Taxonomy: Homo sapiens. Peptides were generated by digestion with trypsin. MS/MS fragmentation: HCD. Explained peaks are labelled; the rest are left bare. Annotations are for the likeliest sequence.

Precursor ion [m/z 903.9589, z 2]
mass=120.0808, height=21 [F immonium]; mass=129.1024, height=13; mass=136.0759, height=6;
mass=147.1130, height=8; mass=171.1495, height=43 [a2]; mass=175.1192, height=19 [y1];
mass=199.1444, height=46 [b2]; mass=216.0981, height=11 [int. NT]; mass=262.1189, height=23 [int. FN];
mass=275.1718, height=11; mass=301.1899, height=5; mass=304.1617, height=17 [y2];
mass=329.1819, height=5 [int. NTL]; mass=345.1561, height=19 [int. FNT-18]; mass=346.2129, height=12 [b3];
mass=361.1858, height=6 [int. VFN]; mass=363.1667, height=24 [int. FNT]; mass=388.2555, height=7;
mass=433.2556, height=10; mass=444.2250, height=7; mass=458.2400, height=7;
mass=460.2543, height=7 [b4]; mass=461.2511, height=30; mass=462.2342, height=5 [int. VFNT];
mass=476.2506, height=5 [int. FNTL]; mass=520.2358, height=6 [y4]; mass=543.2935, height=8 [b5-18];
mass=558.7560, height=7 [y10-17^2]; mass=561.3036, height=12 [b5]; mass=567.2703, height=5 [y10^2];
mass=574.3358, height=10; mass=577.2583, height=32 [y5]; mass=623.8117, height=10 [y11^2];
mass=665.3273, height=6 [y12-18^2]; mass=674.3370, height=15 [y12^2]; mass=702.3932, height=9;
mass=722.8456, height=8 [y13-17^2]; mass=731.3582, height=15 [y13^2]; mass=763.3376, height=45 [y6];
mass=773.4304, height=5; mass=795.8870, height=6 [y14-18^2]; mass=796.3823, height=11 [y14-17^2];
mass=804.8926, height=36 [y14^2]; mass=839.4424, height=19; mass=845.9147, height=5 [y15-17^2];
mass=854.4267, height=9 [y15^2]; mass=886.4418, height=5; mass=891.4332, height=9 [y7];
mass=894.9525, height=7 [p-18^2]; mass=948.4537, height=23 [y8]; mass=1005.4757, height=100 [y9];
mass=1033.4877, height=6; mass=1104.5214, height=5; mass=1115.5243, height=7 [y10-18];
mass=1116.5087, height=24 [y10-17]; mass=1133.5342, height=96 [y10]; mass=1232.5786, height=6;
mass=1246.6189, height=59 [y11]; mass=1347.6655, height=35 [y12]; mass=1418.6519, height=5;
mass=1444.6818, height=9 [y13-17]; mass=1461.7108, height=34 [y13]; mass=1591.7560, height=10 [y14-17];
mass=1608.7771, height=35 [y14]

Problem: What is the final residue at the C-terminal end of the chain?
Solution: Arginine, R.

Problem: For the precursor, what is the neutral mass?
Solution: That works out to 1805.903 Da: (m/z − 1.00728) × 2.

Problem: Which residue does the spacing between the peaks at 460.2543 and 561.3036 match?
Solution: A difference of 101.0493 is observed; it matches threonine (T), residue mass 101.0477.

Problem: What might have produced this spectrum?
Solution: VVFNTLQGGKWGSEER
Estimated probability: 99%
Lower-ranked matches: none

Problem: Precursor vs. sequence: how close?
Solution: The calculated m/z comes out at 903.9603, for an error of -1.5 ppm.

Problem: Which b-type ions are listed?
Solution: b2, b3, b4 and b5.